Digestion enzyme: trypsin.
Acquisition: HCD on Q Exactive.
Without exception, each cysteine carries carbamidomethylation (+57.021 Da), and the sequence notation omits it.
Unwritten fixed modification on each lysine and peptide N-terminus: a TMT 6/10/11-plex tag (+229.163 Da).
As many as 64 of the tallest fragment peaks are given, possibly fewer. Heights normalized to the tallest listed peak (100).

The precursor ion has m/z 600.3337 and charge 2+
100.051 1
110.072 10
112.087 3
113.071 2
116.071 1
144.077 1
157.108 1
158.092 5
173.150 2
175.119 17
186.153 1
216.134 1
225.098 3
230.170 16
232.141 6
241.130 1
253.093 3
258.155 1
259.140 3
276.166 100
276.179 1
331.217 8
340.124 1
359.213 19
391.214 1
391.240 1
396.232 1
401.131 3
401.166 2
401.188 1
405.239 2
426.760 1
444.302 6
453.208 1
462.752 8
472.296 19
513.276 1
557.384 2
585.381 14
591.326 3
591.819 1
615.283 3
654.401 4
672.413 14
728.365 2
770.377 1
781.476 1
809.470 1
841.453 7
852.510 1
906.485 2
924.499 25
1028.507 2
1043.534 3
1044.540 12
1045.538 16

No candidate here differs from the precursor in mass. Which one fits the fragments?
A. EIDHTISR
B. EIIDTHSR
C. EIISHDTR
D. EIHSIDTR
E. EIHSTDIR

C: EIISHDTR.

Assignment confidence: 99%
Fragment ions:
  175.119 y1 +R
  276.166 y2 +T
  615.283 y5 +SHD
  728.365 y6 +I
  841.453 y7 +I
  359.213 b1 +E
  472.296 b2 +I
  585.381 b3 +I
  672.413 b4 +S
  809.470 b5 +H
  405.239 b5^2
  924.499 b6 +D
  462.752 b6^2
  513.276 b7^2 +T
  157.108 y1-18
  158.092 y1-17
  258.155 y2-18
  259.140 y2-17
  654.401 b4-18
  396.232 b5-18^2
  906.485 b6-18
  331.217 a1
  444.302 a2
  557.384 a3
  781.476 a5
  591.326 precursor-18^2
  591.819 precursor-17^2
  225.098 SH internal
  253.093 HD internal
  340.124 SHD internal
  453.208 ISHD internal
  110.072 H immonium
  112.087 R-17 immonium
  230.170 whole tag